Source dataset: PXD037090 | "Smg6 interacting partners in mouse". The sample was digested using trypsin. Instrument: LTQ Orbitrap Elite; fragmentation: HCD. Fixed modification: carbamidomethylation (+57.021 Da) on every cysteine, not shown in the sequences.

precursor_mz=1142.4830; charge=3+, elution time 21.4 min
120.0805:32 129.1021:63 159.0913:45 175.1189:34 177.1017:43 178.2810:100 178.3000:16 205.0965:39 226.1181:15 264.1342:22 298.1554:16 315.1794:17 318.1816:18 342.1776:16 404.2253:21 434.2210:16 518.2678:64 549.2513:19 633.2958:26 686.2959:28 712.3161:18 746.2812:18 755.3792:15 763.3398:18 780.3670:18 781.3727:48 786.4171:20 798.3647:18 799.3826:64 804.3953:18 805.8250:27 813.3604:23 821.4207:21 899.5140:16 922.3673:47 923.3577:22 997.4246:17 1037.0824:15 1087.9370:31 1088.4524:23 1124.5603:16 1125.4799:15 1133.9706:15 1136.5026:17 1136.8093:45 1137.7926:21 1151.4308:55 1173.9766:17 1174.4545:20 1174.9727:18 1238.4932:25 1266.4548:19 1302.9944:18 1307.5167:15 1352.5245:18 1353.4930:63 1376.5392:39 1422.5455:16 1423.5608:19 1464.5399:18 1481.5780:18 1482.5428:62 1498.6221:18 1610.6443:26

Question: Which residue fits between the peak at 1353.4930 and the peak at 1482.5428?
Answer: The gap amounts to 129.0498; the matching residue is glutamate (E) at residue mass 129.0426.

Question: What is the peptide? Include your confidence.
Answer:
- GFLNNKFEEGDSSGFWKESN(+0.98)NDCEDNQTR (prob. 98%)

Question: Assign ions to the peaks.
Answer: y1 = 175.1189; y3 = 404.2253; y4 = 518.2678; y5 = 633.2958; y7 = 922.3673; y9 = 1151.4308; y10 = 1266.4548; y11 = 1353.4930; y12 = 1482.5428; y13 = 1610.6443; y13^2+ = 805.8250; y18^2+ = 1087.9370; y20^2+ = 1173.9766; y21^2+ = 1238.4932; y22^2+ = 1302.9944; y23^2+ = 1376.5392; b2 = 205.0965; b3 = 318.1816; b7 = 821.4207; y12-H2O = 1464.5399; b7-NH3 = 804.3953; a2 = 177.1017; precursor-NH3^3+ = 1136.8093; internal WK = 315.1794; internal LNN = 342.1776; immonium F = 120.0805; immonium W = 159.0913

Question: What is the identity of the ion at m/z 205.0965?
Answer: The ion b2 gives the peak at m/z 205.0965; it corresponds to the first 2 residues (GF), charge 1+.

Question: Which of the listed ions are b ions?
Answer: b2, b3 and b7.

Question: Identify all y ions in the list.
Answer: y1, y3, y4, y5, y7, y9, y10, y11, y12, y13, y18, y20, y21, y22 and y23.